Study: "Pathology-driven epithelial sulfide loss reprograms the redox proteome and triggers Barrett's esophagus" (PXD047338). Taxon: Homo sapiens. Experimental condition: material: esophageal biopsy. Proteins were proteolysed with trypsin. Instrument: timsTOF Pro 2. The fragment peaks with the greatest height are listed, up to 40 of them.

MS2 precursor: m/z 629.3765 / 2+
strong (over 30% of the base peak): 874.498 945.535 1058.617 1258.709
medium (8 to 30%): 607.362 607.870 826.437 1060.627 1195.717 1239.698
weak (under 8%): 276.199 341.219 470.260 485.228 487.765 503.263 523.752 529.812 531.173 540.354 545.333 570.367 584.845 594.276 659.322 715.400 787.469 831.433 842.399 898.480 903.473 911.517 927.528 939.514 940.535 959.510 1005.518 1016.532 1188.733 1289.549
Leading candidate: AKLASLEELKR (0.99)
Matched intensity: 31%; Protein's organism: Homo sapiens; Observed mass: 1256.738 Da
Marked peaks: 529.81 (y9^2), 787.47 (y6), 874.50 (y7), 927.53 (y8-18), 945.54 (y8), 1058.62 (y9)